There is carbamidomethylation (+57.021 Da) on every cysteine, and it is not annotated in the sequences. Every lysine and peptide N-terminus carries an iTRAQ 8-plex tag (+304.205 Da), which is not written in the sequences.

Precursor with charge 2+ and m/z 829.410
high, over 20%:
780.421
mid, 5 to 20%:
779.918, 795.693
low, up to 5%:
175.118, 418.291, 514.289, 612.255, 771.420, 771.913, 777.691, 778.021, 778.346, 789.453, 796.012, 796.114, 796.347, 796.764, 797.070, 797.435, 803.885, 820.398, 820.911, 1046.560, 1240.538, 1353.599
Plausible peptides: {"LAAIEEDGGS[+79.9663]RR": "fairly confident, 90%"}
Calculated mass: 1656.8139 Da
Matched intensity: 76%
Species: Phaeodactylum tricornutum
Neutral mass: 1656.805 Da
Order taken from the database: A2-D7, G8-R11
Peak labels: 175.118 y1, 418.291 b1, 514.289 y5-H3PO4, 612.255 y5, 780.421 precursor-H3PO4++, 820.398 precursor-H2O++, 820.911 precursor-NH3++, 1046.560 b7, 1240.538 y11

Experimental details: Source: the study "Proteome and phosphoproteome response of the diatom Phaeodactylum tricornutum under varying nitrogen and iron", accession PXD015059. Sample origin: Phaeodactylum tricornutum. Experimental condition: material: cells. Peptides were produced with trypsin as the protease. Analysis was carried out on LTQ Orbitrap Velos.